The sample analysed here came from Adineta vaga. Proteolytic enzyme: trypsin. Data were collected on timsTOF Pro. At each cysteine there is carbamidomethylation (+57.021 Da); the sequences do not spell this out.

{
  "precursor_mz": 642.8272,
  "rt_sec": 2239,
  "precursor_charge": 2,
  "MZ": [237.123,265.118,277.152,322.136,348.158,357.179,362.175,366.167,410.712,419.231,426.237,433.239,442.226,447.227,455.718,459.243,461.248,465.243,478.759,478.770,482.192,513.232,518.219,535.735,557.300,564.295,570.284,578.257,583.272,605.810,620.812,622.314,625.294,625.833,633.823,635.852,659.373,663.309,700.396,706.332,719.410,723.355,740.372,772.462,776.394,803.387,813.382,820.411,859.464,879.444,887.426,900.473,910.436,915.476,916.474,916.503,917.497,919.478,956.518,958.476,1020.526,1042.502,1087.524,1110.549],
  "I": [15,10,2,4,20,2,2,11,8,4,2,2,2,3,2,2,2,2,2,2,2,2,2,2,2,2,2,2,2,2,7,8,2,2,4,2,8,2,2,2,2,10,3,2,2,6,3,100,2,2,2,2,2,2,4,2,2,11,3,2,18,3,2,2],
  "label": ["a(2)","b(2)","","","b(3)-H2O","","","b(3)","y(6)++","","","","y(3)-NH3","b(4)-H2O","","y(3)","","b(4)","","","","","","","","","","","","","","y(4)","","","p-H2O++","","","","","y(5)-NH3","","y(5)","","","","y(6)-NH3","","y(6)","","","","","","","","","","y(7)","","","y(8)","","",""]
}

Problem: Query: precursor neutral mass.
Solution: 1283.640 Da, from (m/z − 1.00728) × 2.

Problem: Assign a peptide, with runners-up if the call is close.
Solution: TYTVPTYFHR (confidence 0.99)

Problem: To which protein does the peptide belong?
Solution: 5'-nucleotidase domain-containing protein 3 (EDS130_LOCUS21798, A0A814RRC1, Adineta ricciae), residues 454 to 463; it is shared, with other genes numbering 5.

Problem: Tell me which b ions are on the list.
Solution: b2, b3 and b4.